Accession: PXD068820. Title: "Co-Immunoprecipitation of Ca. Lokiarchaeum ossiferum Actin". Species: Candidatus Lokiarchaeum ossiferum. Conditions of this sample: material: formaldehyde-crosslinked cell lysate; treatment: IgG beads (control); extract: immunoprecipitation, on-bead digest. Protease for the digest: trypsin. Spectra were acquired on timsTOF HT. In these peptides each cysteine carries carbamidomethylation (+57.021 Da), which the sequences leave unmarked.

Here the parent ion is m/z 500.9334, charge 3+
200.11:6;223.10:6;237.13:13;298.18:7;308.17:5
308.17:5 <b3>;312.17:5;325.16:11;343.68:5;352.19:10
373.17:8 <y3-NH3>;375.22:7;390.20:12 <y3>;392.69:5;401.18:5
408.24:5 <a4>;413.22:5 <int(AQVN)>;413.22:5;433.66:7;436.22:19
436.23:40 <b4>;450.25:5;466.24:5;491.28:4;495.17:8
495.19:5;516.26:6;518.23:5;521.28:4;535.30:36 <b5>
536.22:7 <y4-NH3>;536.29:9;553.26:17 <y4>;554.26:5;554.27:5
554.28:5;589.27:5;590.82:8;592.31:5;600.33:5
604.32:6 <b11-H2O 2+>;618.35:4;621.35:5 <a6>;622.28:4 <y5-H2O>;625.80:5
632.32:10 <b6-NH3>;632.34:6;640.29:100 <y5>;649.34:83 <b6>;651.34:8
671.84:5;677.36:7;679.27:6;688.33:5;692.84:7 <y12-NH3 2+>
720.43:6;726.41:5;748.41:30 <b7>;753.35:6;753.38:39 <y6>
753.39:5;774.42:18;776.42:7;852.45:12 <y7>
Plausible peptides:
* VHAQVNVLSYNEK | 99%
Chemical formula: C66H105N19O21; Monoisotopic mass: 1499.7732 Da; Matched intensity: 59%; From protein: Proteasome subunit alpha (NEF87_002554, A0ABY6HRY4); Position in protein: 88-100; Species: Candidatus Lokiarchaeum; Neutral mass: 1499.778 Da; Residues whose order the peaks leave open: V1-A3, N11-K13